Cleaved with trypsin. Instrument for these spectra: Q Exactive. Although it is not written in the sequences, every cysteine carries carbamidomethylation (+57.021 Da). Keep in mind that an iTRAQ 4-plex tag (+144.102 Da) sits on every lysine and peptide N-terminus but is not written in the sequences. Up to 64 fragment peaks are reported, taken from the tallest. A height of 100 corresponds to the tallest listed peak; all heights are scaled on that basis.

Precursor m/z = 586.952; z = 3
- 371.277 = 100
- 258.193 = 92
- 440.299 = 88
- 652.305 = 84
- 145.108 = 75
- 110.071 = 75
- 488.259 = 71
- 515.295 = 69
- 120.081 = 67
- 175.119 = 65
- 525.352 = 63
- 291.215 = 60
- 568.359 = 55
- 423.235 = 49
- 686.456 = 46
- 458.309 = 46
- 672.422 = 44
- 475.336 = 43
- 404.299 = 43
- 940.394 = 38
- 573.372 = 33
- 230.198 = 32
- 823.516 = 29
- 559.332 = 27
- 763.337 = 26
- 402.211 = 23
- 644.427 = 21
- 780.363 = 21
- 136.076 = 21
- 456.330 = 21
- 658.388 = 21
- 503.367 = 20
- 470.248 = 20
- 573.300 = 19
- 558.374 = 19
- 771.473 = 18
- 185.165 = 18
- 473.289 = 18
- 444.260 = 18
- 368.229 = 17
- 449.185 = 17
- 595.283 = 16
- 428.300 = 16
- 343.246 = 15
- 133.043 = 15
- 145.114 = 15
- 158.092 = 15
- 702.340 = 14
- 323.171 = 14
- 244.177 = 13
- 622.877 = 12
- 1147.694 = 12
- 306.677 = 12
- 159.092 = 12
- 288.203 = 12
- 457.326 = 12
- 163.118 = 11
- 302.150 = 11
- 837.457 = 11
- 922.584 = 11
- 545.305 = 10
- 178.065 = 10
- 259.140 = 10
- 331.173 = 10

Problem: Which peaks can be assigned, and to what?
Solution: y1 at 175.119 | y3 at 423.235 | y5 at 595.283 | y6 at 652.305 | y7 at 780.363 | y8 at 940.394 | b1 at 258.193 | b2 at 371.277 | b4 at 525.352 | b5 at 672.422 | y1-NH3 at 158.092 | y2-NH3 at 259.140 | y7-NH3 at 763.337 | a1 at 230.198 | a5 at 644.427 | internal-PGF at 302.150 | internal-PGFM[Oxidation] at 449.185 | immonium F at 120.081 | immonium C(cam) at 133.043 | intact tag at 145.108

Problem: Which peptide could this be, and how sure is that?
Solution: IIPGFM[Oxidation]CQGGDFTR
Estimated probability: 99%

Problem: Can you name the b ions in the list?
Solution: b1, b2, b4 and b5.